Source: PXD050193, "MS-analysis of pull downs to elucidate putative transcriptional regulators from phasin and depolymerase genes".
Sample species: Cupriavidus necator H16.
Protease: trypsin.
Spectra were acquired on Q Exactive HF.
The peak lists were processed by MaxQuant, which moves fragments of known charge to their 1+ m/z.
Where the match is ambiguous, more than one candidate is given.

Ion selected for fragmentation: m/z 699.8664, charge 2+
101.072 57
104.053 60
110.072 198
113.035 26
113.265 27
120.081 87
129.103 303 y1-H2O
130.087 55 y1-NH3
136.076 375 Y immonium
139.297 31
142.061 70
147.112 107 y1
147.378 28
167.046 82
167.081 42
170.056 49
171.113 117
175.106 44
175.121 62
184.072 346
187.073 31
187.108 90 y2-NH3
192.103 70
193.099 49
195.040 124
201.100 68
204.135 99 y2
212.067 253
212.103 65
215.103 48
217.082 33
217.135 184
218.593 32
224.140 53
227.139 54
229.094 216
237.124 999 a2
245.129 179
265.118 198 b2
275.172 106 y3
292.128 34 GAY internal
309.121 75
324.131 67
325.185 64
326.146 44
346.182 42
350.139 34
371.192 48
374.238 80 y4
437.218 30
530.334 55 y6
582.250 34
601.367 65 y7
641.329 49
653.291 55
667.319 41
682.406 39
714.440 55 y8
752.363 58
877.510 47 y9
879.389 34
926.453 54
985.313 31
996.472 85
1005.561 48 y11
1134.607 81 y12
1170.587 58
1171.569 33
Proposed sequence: TYEGAYLAGVVAGK (prob. 99%)
Mods: none
Elemental formula: C64H99N15O20
Matched intensity: 43%
Organism: Cupriavidus necator
Neutral mass: 1397.718 Da